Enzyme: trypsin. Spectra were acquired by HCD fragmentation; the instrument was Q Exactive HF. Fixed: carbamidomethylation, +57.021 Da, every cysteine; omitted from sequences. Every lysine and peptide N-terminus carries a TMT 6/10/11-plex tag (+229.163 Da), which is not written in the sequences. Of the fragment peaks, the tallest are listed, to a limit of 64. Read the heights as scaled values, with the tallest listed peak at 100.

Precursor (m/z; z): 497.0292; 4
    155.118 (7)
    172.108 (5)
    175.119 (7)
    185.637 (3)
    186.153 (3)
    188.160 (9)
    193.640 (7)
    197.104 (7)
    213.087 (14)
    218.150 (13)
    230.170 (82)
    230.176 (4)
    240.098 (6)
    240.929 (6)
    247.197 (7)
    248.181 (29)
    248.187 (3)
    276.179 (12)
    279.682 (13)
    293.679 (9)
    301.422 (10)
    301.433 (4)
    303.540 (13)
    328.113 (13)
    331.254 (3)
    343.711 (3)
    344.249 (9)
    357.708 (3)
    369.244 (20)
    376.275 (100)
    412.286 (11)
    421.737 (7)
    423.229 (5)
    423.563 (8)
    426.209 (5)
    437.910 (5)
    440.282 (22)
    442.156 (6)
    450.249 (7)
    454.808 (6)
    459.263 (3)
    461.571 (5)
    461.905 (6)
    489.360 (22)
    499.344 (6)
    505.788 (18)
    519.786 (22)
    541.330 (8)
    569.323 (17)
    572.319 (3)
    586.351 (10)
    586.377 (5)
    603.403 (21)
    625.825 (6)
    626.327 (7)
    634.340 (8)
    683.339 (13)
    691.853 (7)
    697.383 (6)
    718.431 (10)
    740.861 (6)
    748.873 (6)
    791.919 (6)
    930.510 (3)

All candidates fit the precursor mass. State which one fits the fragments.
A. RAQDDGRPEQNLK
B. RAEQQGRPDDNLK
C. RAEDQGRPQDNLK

The answer is B, RAEQQGRPDDNLK. Matched b and y fragment ions: 7 for A, 17 for B and 12 for C.

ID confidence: very high
Peak labels: 376.28 y1; 489.36 y2; 603.40 y3; 718.43 y4; 930.51 y6; 572.32 y8^2+; 193.64 b1^2+; 586.35 b3; 293.68 b3^2+; 357.71 b4^2+; 421.74 b5^2+; 450.25 b6^2+; 634.34 b9^2+; 423.23 b9^3+; 691.85 b10^2+; 461.57 b10^3+; 748.87 b11^2+; 586.38 y3-NH3; 440.28 b2-NH3; 569.32 b3-NH3; 697.38 b4-NH3; 519.79 b7-NH3^2+; 625.83 b9-NH3^2+; 683.34 b10-NH3^2+; 213.09 internal PD; 328.11 internal PDD; 426.21 internal GRPD; 442.16 internal PDDN; 230.17 intact tag; 461.91 b10^3+ isotope; 626.33 b9-NH3^2+ isotope